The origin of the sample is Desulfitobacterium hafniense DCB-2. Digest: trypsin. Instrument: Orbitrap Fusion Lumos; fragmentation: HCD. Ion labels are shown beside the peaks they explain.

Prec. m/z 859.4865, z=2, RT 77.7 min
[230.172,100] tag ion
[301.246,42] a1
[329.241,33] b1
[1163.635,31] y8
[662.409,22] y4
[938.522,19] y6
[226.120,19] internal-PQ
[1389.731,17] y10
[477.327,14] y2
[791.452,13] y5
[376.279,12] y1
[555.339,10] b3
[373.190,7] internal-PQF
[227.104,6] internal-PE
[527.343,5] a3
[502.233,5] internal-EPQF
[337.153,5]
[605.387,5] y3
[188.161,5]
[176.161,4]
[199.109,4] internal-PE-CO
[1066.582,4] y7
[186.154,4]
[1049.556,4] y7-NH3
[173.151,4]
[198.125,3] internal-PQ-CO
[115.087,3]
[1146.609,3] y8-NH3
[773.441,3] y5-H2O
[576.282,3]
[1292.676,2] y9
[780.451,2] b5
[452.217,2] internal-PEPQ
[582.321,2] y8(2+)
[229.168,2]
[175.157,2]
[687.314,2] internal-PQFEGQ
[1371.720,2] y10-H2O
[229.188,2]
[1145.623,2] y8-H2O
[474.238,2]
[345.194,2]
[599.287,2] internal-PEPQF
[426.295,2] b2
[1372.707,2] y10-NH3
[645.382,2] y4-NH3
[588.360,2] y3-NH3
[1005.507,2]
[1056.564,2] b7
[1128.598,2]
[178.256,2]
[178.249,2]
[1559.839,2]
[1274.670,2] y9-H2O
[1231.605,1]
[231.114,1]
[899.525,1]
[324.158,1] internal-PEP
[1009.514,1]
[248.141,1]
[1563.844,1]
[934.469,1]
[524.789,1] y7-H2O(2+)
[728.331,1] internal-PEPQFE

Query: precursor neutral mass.
With 1.00728 as the proton mass, (m/z − 1.00728) × 2 = 1716.958 Da.

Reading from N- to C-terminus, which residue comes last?
Lysine, i.e. K.

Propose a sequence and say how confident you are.
(tmt)-VPEPQFEGQTK(tmt)
Match confidence: 0.99
Not ruled out: none